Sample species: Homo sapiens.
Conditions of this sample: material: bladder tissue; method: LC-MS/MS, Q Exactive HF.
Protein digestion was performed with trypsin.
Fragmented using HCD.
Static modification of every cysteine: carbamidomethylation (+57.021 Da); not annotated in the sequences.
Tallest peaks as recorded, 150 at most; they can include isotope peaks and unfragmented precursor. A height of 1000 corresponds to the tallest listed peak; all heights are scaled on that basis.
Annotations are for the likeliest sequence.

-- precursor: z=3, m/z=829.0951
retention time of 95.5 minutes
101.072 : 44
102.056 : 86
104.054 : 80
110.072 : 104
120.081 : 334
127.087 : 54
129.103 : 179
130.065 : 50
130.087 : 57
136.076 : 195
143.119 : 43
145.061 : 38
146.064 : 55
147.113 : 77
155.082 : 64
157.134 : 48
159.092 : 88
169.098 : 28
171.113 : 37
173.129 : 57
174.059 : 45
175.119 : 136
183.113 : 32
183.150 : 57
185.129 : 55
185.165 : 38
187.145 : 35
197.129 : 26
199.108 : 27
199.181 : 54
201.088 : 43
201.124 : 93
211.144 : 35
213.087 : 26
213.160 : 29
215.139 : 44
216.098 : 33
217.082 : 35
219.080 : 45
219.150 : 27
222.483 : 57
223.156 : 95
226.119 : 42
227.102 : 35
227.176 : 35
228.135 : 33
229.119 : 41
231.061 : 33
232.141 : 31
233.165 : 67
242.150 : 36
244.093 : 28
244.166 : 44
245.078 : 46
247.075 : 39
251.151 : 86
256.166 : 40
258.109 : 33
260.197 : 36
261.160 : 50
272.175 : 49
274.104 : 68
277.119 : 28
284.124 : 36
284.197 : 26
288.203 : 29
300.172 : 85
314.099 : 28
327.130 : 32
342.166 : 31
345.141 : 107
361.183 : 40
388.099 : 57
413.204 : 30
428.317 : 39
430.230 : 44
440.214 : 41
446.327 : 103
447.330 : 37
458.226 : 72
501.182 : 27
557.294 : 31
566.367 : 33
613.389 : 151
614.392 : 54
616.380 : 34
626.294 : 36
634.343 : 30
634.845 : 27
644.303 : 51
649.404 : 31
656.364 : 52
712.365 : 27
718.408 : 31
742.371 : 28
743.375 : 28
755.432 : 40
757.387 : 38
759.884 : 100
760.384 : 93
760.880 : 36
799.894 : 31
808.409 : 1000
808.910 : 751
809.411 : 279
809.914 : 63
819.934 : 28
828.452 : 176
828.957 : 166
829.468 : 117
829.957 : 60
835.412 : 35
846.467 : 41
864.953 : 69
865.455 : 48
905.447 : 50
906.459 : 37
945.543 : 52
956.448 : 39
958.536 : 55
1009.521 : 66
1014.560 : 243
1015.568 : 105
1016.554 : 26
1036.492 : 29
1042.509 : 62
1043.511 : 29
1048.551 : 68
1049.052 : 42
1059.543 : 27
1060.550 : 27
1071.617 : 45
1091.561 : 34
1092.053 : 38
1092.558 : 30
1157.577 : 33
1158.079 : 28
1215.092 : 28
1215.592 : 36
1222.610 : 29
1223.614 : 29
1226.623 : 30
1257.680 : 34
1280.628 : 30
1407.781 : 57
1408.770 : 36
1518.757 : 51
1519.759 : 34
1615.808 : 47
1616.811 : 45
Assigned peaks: 175.119: y1 +R | 232.141: y2 +G | 361.183: y3 +E | 1059.543: y9 | 1222.610: y10 +Y | 1518.757: y13 +PQA | 759.884: y13++ | 1615.808: y14 +P | 808.409: y14++ | 864.953: y15++ +I | 145.061: b2 +SG | 274.104: b3 +E | 345.141: b4 +A | 458.226: b5 +L | 644.303: b6 +W | 757.387: b7 +L | 1042.509: y9-NH3 | 799.894: y14-NH3++ | 327.130: b4-H2O | 440.214: b5-H2O | 626.294: b6-H2O | 430.230: a5 | 258.109: int GEA | 101.072: imm. Q | 102.056: imm. E | 136.076: imm. Y | 159.092: imm. W | 760.384: y13++ M+1 | 760.880: y13++ M+2 | 808.910: y14++ M+1 | 809.411: y14++ M+2 | 809.914: y14++ M+3 | 865.455: y15++ M+1 | 1043.511: y9-NH3 M+1 | 1060.550: y9 M+1 | 1223.614: y10 M+1 | 1519.759: y13 M+1 | 1616.811: y14 M+1
Candidates, best first:
1. SGEALWLIPPQAYLNVEKDEGR, 99%
Mods: none
Calculated monoisotopic mass: 2484.2649 Da
Mass error: -0.6 ppm
Explained intensity: 40%
Bonds covered: 13 of 21
From protein: Cullin-9 (CUL9, Q8IWT3)
Taxon: Homo sapiens
Residues whose order the peaks leave open: S1-G2, P10-A12, L14-D19